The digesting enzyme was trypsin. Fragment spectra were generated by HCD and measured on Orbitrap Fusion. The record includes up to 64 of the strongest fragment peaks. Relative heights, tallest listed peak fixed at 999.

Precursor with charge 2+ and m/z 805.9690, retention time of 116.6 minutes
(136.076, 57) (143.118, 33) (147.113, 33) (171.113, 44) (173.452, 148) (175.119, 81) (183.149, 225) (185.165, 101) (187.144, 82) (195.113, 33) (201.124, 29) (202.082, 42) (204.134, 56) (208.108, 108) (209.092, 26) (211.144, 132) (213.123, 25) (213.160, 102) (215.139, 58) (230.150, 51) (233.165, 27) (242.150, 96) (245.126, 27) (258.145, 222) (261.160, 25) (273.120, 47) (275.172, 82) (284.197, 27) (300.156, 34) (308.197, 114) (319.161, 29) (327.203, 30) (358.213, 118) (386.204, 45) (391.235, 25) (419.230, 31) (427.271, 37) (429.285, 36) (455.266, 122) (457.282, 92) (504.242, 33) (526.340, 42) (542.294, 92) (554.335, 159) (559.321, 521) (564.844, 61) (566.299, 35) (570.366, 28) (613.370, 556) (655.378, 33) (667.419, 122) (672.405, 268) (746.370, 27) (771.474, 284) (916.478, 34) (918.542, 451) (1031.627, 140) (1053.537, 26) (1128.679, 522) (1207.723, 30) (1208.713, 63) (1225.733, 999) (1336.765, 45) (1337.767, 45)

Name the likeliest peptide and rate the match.
1. SGIQPPIFVIPSLSR (prob. 0.99)

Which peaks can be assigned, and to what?
1225.733 is y(11) | 613.370 is y(11)^2+ | 1128.679 is y(10) | 559.321 is y(5) | 918.542 is y(8) | 771.474 is y(7) | 672.405 is y(6) | 183.149 is int PI-CO | 258.145 is b(3) | 554.335 is int PPIFV | 1031.627 is y(9) | 211.144 is int PI | 455.266 is int PPIF | 667.419 is int PPIFVI | 358.213 is y(3)-NH3 | 308.197 is int PPI | 213.160 is int VI | 185.165 is int VI-CO | 242.150 is int IQ | 457.282 is int PIFV | 542.294 is y(5)-NH3 | 175.119 is y(1) | 1208.713 is y(11)-NH3 | 564.844 is y(10)^2+ | 230.150 is a(3) | 1337.767 is y(12)-NH3 isotope | 386.204 is b(4) | 1336.765 is y(12)-NH3 | 171.113 is int GI | 195.113 is int PP | 655.378 is y(6)-NH3 | 143.118 is int GI-CO | 1207.723 is y(11)-H2O | 201.124 is int SL | 570.366 is int PIFVI | 245.126 is y(2)-NH3 | 233.165 is int IF-CO | 261.160 is int IF

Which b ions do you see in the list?
b3 and b4.

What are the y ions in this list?
y1, y5, y6, y7, y8, y9, y10 and y11.